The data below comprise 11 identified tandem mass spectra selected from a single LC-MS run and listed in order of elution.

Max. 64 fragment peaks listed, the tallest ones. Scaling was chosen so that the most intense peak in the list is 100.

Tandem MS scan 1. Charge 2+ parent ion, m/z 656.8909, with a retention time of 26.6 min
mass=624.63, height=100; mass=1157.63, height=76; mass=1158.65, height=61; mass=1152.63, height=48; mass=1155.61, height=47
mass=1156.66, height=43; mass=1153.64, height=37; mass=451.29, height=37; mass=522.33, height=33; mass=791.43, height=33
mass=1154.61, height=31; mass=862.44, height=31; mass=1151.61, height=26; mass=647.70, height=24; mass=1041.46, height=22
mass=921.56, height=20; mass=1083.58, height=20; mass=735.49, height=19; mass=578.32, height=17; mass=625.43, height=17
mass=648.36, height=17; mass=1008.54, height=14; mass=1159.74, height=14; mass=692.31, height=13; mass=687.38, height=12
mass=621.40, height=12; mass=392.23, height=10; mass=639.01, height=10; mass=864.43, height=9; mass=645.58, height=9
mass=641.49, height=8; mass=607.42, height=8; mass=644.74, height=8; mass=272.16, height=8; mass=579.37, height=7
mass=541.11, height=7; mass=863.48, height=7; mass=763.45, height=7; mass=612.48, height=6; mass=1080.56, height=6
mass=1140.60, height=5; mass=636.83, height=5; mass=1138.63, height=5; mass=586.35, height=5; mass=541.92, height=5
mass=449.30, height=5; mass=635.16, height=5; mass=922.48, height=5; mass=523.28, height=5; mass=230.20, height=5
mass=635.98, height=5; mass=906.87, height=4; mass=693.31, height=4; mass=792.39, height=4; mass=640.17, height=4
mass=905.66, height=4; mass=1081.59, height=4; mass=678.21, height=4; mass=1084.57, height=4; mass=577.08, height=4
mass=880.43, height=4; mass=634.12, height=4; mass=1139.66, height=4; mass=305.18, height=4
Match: (tmtpro)-SGENVAK(tmtpro)
Confidence in the match: 0.99
Mods: a TMTpro tag on the N-terminus and a TMTpro tag on K7
Calculated monoisotopic mass: 1311.7644 Da
Observed mass: 1311.767 Da
Fragment ions:
m/z 451.29: y1
m/z 522.33: y2
m/z 791.43: b5
m/z 862.44: b6
m/z 647.70: p-H2O^2
m/z 921.56: y6
m/z 735.49: y4
m/z 578.32: b3
m/z 692.31: b4
m/z 621.40: y3
m/z 392.23: b1
m/z 864.43: y5
m/z 579.37: b3 M+1
m/z 863.48: b6 M+1
m/z 763.45: a5
m/z 449.30: b2
m/z 922.48: y6 M+1
m/z 523.28: y2 M+1
m/z 693.31: b4 M+1
m/z 792.39: b5 M+1

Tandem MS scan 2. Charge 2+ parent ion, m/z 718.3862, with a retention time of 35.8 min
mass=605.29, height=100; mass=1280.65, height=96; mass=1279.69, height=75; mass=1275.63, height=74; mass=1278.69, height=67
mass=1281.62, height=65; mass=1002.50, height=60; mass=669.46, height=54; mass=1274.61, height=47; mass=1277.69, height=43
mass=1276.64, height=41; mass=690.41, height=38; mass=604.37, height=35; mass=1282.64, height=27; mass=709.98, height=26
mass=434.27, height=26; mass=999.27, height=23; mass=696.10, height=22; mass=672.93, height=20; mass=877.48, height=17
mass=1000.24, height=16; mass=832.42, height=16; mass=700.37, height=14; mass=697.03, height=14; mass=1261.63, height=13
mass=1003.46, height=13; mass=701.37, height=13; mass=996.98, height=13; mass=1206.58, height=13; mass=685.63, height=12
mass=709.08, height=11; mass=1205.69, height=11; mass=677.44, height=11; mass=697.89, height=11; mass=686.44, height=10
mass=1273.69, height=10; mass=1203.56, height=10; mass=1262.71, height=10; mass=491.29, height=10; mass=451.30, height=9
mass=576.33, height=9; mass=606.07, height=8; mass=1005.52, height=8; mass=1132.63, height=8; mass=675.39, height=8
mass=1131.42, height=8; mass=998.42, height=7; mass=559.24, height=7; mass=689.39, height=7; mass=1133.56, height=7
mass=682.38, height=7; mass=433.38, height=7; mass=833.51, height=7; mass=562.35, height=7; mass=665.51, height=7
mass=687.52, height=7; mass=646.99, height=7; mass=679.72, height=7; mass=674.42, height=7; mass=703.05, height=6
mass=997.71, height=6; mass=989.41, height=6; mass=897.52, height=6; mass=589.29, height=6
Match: (tmtpro)-EGLLC(cam)QQQR
Confidence in the match: 0.90
Mods: a TMTpro tag on the N-terminus and carbamidomethylation on C5
Calculated monoisotopic mass: 1434.7574 Da
Observed mass: 1434.758 Da
Fragment ions:
m/z 1002.50: y8
m/z 604.37: b3
m/z 434.27: b1
m/z 877.48: b5
m/z 832.42: y6
m/z 1261.63: b8
m/z 1003.46: y8 M+1
m/z 1262.71: b8 M+1
m/z 491.29: b2
m/z 576.33: a3
m/z 1005.52: b6
m/z 559.24: y4
m/z 689.39: a4
m/z 1133.56: b7
m/z 833.51: y6 M+1

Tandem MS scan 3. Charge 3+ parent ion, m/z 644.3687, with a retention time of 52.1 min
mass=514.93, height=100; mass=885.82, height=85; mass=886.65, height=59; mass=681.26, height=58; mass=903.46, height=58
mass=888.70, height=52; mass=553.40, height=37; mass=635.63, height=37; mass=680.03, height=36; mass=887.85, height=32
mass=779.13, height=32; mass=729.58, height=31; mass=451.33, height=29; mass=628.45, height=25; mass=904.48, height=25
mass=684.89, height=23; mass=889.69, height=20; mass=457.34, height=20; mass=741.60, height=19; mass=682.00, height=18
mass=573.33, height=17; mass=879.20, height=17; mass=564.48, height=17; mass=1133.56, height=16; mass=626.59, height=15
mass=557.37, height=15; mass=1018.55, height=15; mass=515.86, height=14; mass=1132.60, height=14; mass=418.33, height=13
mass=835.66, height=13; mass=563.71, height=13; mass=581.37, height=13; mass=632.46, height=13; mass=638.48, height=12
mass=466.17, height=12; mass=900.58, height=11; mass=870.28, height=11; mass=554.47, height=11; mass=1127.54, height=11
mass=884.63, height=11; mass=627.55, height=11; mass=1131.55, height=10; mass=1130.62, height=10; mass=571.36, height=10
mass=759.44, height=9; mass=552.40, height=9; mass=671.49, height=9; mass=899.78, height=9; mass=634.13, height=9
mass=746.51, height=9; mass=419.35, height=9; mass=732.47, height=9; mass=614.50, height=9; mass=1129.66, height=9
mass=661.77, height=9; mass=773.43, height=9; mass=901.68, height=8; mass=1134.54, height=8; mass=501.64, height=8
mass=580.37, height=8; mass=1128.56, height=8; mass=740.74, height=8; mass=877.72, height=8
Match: (tmtpro)-RIPIEDGSGEVVLSR
Confidence in the match: 0.99
Mods: a TMTpro tag on the N-terminus
Calculated monoisotopic mass: 1930.0808 Da
Observed mass: 1930.084 Da
Fragment ions:
m/z 514.93: b6^2
m/z 903.46: y9
m/z 680.03: b10^2
m/z 779.13: b12^2
m/z 729.58: b11^2
m/z 904.48: y9 M+1
m/z 457.34: b5^2 or y4-NH3
m/z 573.33: y5
m/z 879.20: b14^2
m/z 557.37: b2-NH3
m/z 1018.55: y10
m/z 835.66: b13^2
m/z 638.48: p-H2O^3
m/z 759.44: y7
m/z 671.49: b3

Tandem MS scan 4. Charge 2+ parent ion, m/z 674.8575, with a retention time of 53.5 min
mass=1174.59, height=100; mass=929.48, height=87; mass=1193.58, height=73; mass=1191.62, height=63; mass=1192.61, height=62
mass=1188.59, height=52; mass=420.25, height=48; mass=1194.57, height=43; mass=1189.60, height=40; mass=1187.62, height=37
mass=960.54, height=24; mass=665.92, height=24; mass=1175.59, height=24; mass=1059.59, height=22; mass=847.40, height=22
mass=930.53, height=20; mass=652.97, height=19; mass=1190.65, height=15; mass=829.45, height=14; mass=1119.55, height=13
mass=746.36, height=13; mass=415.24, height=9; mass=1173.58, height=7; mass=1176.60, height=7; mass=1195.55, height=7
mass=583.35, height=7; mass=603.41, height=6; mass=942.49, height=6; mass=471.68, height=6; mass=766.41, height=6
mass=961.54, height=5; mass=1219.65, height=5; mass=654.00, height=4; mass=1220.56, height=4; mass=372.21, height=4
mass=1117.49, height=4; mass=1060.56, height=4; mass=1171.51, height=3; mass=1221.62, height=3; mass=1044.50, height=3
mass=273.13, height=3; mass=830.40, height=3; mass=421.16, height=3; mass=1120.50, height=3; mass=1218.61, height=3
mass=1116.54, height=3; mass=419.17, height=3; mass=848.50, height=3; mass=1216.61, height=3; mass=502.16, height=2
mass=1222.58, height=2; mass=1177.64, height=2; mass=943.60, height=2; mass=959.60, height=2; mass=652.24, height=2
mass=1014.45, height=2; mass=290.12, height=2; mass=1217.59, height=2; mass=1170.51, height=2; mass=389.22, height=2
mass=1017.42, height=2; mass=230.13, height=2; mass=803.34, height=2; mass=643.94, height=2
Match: (tmtpro)-DYYTLVDR
Confidence in the match: 0.99
Mods: a TMTpro tag on the N-terminus
Calculated monoisotopic mass: 1347.6995 Da
Observed mass: 1347.700 Da
Fragment ions:
m/z 1174.59: b7
m/z 929.48: y7
m/z 420.25: b1
m/z 960.54: b5
m/z 665.92: p-H2O^2
m/z 1175.59: b7 M+1
m/z 1059.59: b6
m/z 847.40: b4
m/z 930.53: y7 M+1
m/z 829.45: b4-H2O
m/z 746.36: b3
m/z 583.35: b2
m/z 603.41: y5
m/z 942.49: b5-H2O
m/z 766.41: y6
m/z 961.54: b5 M+1
m/z 372.21: y3-NH3
m/z 1060.56: b6 M+1
m/z 273.13: y2-NH3
m/z 830.40: b4-H2O M+1
m/z 421.16: b1 M+1
m/z 848.50: b4 M+1
m/z 943.60: b5-H2O M+1
m/z 290.12: y2
m/z 389.22: y3

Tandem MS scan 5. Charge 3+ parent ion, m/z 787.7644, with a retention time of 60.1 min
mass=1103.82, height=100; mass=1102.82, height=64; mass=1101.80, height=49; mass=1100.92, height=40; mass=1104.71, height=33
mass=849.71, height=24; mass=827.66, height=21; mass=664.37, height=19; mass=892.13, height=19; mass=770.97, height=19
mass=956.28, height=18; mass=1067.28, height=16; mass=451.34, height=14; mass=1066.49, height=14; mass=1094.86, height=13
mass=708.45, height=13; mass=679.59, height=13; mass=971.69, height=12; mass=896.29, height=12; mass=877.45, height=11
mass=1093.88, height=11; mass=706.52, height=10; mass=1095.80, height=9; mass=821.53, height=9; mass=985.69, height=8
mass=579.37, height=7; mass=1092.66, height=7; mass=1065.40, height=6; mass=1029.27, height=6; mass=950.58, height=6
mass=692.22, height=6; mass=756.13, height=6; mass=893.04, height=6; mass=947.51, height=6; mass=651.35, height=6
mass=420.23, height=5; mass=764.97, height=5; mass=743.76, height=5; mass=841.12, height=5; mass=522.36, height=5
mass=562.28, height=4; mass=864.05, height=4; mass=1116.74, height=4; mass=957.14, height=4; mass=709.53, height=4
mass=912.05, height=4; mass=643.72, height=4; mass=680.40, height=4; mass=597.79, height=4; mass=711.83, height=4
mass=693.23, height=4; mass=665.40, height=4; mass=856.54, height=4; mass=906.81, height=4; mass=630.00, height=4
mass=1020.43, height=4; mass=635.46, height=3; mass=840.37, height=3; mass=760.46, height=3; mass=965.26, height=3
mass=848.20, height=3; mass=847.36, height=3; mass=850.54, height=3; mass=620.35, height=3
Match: (tmtpro)-DEDEWK(tmtpro)ELEQK(tmtpro)
Confidence in the match: 0.99
Mods: a TMTpro tag on the N-terminus, a TMTpro tag on K6 and a TMTpro tag on K11
Calculated monoisotopic mass: 2360.2681 Da
Observed mass: 2360.271 Da
Fragment ions:
m/z 849.71: y8^2
m/z 827.66: b8^2
m/z 664.37: b3
m/z 892.13: b9^2
m/z 770.97: b7^2
m/z 956.28: b10^2
m/z 451.34: y1
m/z 708.45: y3
m/z 971.69: y10^2
m/z 706.52: b6^2
m/z 821.53: y4
m/z 579.37: y2
m/z 950.58: y5
m/z 420.23: b1
m/z 709.53: y3 M+1
m/z 665.40: b3 M+1

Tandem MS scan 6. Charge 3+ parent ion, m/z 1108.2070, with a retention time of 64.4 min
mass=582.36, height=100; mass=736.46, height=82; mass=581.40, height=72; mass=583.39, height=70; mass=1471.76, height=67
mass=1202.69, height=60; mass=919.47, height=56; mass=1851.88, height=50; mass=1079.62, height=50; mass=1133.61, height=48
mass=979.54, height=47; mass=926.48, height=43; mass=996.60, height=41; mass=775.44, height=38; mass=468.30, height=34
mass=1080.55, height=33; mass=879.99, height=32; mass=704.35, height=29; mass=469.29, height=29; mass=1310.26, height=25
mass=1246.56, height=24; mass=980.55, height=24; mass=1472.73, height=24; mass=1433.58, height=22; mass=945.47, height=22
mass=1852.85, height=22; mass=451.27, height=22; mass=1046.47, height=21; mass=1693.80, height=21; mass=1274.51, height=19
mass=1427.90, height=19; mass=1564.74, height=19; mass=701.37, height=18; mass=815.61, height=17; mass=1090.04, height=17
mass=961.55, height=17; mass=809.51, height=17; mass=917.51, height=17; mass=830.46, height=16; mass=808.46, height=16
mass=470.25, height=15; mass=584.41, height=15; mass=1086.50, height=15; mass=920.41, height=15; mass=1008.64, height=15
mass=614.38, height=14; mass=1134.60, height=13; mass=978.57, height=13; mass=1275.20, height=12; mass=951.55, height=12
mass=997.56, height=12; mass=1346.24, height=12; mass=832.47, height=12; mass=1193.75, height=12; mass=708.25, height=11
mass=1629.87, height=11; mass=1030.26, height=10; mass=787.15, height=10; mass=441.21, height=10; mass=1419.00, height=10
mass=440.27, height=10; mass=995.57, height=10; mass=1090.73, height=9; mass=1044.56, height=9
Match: (tmtpro)-NEGVAGSPC(cam)GSLMEGTPQISSEESYK(tmtpro)
Confidence in the match: 0.99
Mods: a TMTpro tag on the N-terminus, carbamidomethylation on C9 and a TMTpro tag on K26
Calculated monoisotopic mass: 3321.5990 Da
Observed mass: 3321.599 Da
Fragment ions:
m/z 736.46: y10^2
m/z 1471.76: y10
m/z 1202.69: y19^2
m/z 919.47: b7
m/z 1851.88: b16
m/z 1133.61: y7
m/z 926.48: b16^2
m/z 775.44: b5
m/z 879.99: y13^2
m/z 704.35: b4
m/z 1310.26: y22^2
m/z 1246.56: y8 or y20^2
m/z 1472.73: y10 M+1
m/z 1433.58: b12
m/z 945.47: y14^2
m/z 1852.85: b16 M+1
m/z 451.27: y1
m/z 1046.47: y6
m/z 1693.80: b14
m/z 1274.51: y21^2
m/z 1564.74: b13
m/z 701.37: y3
m/z 815.61: y12^2
m/z 917.51: b16-H2O^2
m/z 830.46: y4
m/z 1086.50: b19-H2O^2
m/z 920.41: b7 M+1
m/z 614.38: y2
m/z 1134.60: y7 M+1
m/z 1346.24: b24-H2O^2
m/z 832.47: b6
m/z 1193.75: y19-H2O^2
m/z 1629.87: y12
m/z 787.15: y11^2

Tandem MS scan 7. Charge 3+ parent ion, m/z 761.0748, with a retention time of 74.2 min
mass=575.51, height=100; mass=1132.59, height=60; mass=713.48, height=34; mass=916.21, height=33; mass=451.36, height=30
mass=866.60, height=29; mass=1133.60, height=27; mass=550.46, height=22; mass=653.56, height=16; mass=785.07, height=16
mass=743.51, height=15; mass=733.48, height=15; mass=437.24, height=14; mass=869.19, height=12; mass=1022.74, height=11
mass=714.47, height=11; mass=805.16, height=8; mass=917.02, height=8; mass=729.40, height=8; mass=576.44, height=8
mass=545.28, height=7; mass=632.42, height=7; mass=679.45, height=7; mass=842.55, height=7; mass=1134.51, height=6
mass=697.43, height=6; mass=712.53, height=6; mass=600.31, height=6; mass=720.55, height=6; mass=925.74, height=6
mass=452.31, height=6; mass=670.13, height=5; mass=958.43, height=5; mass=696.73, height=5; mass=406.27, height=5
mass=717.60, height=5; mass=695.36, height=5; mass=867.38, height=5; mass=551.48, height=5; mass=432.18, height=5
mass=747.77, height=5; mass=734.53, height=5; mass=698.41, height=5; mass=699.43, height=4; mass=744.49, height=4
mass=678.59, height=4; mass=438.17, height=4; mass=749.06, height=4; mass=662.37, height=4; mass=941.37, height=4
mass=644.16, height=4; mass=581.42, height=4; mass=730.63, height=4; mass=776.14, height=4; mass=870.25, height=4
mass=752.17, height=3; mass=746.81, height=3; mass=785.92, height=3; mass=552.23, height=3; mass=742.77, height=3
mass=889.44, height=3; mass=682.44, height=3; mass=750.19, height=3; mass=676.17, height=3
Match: (ac)-M(ox)ELIQDTSRPPLEYVK(tmtpro)
Confidence in the match: 0.99
Mods: acetylation on the N-terminus, oxidation on M1 and a TMTpro tag on K16
Calculated monoisotopic mass: 2280.1996 Da
Observed mass: 2280.203 Da
Fragment ions:
m/z 575.51: y7^2
m/z 1132.59: b9
m/z 713.48: y3
m/z 916.21: b15^2
m/z 451.36: y1
m/z 866.60: b14^2
m/z 1133.60: b9 M+1
m/z 550.46: y2
m/z 653.56: y8^2
m/z 785.07: b13^2
m/z 869.19: y12^2
m/z 714.47: y3 M+1
m/z 805.16: y11^2
m/z 545.28: b4
m/z 842.55: y4
m/z 720.55: b12^2
m/z 925.74: y13^2
m/z 452.31: y1 M+1
m/z 958.43: b8-H2O
m/z 551.48: y2 M+1
m/z 432.18: b3
m/z 889.44: b7

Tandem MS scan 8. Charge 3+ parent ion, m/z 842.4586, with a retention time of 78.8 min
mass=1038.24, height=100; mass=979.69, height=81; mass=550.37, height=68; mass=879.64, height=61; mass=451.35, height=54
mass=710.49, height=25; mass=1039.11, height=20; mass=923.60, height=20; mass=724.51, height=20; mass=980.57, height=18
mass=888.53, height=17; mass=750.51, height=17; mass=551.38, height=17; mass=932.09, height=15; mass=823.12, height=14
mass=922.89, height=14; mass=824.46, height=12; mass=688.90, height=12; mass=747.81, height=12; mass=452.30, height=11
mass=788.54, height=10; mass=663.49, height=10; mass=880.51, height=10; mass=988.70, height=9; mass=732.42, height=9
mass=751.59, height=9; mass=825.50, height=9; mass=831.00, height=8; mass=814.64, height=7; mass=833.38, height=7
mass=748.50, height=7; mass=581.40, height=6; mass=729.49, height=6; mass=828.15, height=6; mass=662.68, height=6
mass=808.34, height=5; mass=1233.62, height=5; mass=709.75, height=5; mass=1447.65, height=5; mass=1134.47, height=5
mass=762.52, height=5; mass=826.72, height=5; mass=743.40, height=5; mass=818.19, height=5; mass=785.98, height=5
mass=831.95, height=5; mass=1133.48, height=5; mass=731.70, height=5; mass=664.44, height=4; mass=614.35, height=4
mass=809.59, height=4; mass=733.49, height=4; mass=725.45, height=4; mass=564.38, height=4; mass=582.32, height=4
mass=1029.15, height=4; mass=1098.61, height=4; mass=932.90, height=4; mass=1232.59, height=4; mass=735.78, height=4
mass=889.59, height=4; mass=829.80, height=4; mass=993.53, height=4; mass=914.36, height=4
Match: (tmtpro)-DNEVEQEDLAQSLSLVK(tmtpro)
Confidence in the match: 0.90
Mods: a TMTpro tag on the N-terminus and a TMTpro tag on K17
Calculated monoisotopic mass: 2524.3518 Da
Observed mass: 2524.354 Da
Fragment ions:
m/z 1038.24: b16^2
m/z 979.69: b15-H2O^2
m/z 550.37: y2
m/z 879.64: b13-H2O^2
m/z 451.35: y1
m/z 724.51: b10^2
m/z 888.53: b13^2
m/z 750.51: y4
m/z 551.38: y2 M+1
m/z 932.09: b14^2 or y14^2
m/z 823.12: b12-H2O^2
m/z 922.89: b14-H2O^2 or y14-H2O^2
m/z 688.90: b9^2
m/z 452.30: y1 M+1
m/z 788.54: b11^2
m/z 663.49: y3
m/z 988.70: b15^2
m/z 732.42: y4-H2O
m/z 751.59: y4 M+1
m/z 1447.65: b10
m/z 762.52: b4
m/z 818.19: y12^2
m/z 664.44: y3 M+1
m/z 1029.15: b16-H2O^2

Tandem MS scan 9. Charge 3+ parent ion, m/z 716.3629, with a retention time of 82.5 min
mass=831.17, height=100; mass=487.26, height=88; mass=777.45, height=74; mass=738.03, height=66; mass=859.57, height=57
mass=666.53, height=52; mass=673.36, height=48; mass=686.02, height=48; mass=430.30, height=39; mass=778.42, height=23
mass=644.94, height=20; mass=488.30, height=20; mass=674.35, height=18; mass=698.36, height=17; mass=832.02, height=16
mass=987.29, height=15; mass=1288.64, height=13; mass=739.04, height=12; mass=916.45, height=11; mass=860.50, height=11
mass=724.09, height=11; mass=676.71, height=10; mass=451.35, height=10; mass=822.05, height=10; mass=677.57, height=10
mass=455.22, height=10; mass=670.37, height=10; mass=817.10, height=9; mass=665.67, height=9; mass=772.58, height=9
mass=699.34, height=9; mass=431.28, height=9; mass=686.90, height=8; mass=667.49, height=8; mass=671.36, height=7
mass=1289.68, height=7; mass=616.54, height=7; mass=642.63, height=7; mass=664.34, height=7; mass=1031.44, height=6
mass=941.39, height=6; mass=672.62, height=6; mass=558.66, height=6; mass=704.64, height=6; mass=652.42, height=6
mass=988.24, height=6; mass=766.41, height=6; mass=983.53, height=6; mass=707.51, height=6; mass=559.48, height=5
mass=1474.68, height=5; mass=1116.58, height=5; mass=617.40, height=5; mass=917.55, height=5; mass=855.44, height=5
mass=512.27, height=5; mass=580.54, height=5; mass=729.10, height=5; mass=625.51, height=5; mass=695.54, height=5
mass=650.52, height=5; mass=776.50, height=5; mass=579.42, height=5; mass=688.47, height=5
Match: (tmtpro)-EETLPLEDGWWGPGTR
Confidence in the match: 0.99
Mods: a TMTpro tag on the N-terminus
Calculated monoisotopic mass: 2146.0656 Da
Observed mass: 2146.067 Da
Fragment ions:
m/z 831.17: b11^2
m/z 487.26: y5
m/z 777.45: b4
m/z 738.03: b10^2
m/z 859.57: b12^2 or y7
m/z 673.36: y6
m/z 686.02: y12^2
m/z 430.30: y4
m/z 778.42: b4 M+1
m/z 644.94: b9^2
m/z 488.30: y5 M+1
m/z 674.35: y6 M+1
m/z 987.29: b15^2
m/z 1288.64: b9
m/z 916.45: y8
m/z 822.05: b11-H2O^2
m/z 431.28: y4 M+1
m/z 1289.68: b9 M+1
m/z 616.54: b8^2
m/z 664.34: b3
m/z 1031.44: y9
m/z 1474.68: b10
m/z 1116.58: b7
m/z 917.55: y8 M+1

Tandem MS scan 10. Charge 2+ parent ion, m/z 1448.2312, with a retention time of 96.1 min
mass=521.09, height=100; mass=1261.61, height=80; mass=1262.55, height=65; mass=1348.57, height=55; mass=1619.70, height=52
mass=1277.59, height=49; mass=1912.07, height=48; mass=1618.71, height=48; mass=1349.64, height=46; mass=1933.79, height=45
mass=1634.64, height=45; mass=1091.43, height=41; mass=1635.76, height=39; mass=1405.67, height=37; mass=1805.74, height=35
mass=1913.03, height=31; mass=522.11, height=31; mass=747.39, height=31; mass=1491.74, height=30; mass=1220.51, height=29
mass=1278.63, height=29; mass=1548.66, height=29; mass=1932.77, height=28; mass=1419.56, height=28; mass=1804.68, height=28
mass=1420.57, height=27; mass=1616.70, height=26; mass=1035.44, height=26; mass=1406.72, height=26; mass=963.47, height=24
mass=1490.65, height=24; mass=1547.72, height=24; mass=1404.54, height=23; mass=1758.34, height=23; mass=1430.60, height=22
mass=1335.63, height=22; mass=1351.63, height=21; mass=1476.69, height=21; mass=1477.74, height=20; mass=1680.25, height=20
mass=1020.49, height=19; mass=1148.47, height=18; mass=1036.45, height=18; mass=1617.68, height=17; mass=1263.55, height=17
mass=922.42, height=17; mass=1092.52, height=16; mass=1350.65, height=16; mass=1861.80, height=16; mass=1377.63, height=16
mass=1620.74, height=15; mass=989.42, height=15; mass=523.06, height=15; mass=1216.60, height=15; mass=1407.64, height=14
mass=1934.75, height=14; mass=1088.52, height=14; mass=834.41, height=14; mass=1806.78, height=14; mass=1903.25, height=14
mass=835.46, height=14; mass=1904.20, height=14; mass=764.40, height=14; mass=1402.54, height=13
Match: (tmtpro)-LSLESEGAGEGAAASPELSALEEAFR
Confidence in the match: 0.99
Mods: a TMTpro tag on the N-terminus
Calculated monoisotopic mass: 2894.4470 Da
Observed mass: 2894.448 Da
Fragment ions:
m/z 1261.61: y11
m/z 1262.55: y11 M+1
m/z 1348.57: y12
m/z 1619.70: y16 M+1
m/z 1277.59: b10
m/z 1618.71: y16
m/z 1349.64: y12 M+1
m/z 1634.64: b15
m/z 1091.43: b8
m/z 1635.76: b15 M+1
m/z 1405.67: b12
m/z 1805.74: y18 M+1
m/z 747.39: b4
m/z 1278.63: b10 M+1
m/z 1932.77: y20
m/z 1419.56: y13
m/z 1804.68: y18
m/z 1420.57: y13 M+1
m/z 1616.70: b15-H2O
m/z 1035.44: y9
m/z 1406.72: b12 M+1
m/z 963.47: b6
m/z 1490.65: y14
m/z 1547.72: b14
m/z 1476.69: b13
m/z 1477.74: b13 M+1
m/z 1020.49: b7
m/z 1148.47: b9
m/z 1036.45: y9 M+1
m/z 1617.68: b15-H2O M+1
m/z 922.42: y8
m/z 1092.52: b8 M+1
m/z 1377.63: a12
m/z 834.41: b5
m/z 764.40: y6
m/z 1402.54: y13-NH3

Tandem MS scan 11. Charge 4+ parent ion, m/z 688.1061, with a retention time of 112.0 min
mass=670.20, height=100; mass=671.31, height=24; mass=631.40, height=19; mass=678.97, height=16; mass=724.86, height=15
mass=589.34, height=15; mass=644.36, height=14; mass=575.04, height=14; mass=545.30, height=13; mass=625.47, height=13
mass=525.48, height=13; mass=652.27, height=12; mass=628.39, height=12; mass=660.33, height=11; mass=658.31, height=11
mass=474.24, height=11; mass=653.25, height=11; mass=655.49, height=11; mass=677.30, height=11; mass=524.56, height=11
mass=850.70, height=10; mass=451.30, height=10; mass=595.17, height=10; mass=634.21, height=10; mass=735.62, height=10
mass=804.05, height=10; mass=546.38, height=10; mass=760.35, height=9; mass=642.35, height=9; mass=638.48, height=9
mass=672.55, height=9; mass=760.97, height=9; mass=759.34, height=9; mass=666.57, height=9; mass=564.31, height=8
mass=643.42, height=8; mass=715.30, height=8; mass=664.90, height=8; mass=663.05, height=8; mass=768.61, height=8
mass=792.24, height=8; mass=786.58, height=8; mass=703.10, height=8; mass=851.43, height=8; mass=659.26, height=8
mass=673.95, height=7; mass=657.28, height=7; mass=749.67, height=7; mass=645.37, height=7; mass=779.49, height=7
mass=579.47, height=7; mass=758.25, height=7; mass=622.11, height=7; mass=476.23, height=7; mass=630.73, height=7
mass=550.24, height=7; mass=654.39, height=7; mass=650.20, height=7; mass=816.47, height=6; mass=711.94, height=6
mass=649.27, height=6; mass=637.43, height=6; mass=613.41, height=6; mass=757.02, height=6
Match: (tmtpro)-ELQEM(ox)VQAQAASGEELAVAVAER
Confidence in the match: 0.90
Mods: a TMTpro tag on the N-terminus and oxidation on M5
Calculated monoisotopic mass: 2748.3925 Da
Observed mass: 2748.395 Da
Fragment ions:
m/z 644.36: y6
m/z 545.30: y5
m/z 474.24: y4
m/z 850.70: y17^2
m/z 804.05: b12^2
m/z 760.35: b11^2
m/z 715.30: y7
m/z 645.37: y6 M+1

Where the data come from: organism=Homo sapiens. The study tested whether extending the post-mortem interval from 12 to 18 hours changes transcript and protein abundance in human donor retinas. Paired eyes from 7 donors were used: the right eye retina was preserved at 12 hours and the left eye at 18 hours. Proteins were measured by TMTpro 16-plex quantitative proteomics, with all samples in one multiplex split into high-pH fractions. Sample conditions: material: retina (macular punch inferior to fovea); mixed in multiplex: post-mortem interval 12 h and 18 h, 7 donors; fraction: high pH fraction 21% acetonitrile. Proteolytic enzyme: trypsin. Measured on Orbitrap Eclipse (CID). MS2 resolution: low (0.5 m/z tolerance).